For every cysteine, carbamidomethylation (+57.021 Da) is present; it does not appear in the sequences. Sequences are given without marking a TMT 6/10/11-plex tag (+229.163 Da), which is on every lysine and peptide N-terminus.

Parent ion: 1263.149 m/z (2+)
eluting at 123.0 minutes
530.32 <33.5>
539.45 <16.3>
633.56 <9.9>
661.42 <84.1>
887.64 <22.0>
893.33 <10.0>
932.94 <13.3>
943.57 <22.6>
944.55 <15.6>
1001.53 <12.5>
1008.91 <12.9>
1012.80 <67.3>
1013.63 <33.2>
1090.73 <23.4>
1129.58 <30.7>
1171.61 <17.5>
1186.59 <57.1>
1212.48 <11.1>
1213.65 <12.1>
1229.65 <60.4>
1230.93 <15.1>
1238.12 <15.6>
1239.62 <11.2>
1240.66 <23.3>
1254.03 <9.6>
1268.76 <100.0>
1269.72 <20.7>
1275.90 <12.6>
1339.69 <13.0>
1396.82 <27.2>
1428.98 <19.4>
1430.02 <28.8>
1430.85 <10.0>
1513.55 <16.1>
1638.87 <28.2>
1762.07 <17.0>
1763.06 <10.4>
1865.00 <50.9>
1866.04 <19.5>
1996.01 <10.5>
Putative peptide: ATQMPEGGQGAPPMYQLYK [almost certain]
Elemental formula: C107[13C]8H179N25[15N]2O32S2 | Intensity explained: 68% | Backbone bonds with an ion: 11 of 18 | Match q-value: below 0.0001
Fragment ions:
530.32 <33.5> (b3)
539.45 <16.3> (y2)
633.56 <9.9> (unassigned)
661.42 <84.1> (b4)
887.64 <22.0> (b6)
893.33 <10.0> (unassigned)
932.94 <13.3> (y15²⁺)
943.57 <22.6> (y5)
944.55 <15.6> (b7)
1001.53 <12.5> (b8)
1008.91 <12.9> (unassigned)
1012.80 <67.3> (unassigned)
1013.63 <33.2> (unassigned)
1090.73 <23.4> (unassigned)
1129.58 <30.7> (b9)
1171.61 <17.5> (y7)
1186.59 <57.1> (b10)
1212.48 <11.1> (unassigned)
1213.65 <12.1> (unassigned)
1229.65 <60.4> (a11)
1230.93 <15.1> (unassigned)
1238.12 <15.6> (unassigned)
1239.62 <11.2> (b11-H2O)
1240.66 <23.3> (b11-NH3)
1254.03 <9.6> (prec-H2O²⁺)
1268.76 <100.0> (y8)
1269.72 <20.7> (y8 M+1)
1275.90 <12.6> (unassigned)
1339.69 <13.0> (y9)
1396.82 <27.2> (y10)
1428.98 <19.4> (unassigned)
1430.02 <28.8> (unassigned)
1430.85 <10.0> (unassigned)
1513.55 <16.1> (unassigned)
1638.87 <28.2> (y13)
1762.07 <17.0> (unassigned)
1763.06 <10.4> (unassigned)
1865.00 <50.9> (y15)
1866.04 <19.5> (y15 M+1)
1996.01 <10.5> (y16)

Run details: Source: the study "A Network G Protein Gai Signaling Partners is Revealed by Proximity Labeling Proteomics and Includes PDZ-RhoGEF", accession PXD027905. The sample was sourced from Homo sapiens. Enzymatic digestion was performed using trypsin. The peptide ions were fragmented by CID; the mass spectrometer was Orbitrap Fusion. Low-resolution MS/MS; allow 0.5 m/z on fragment masses.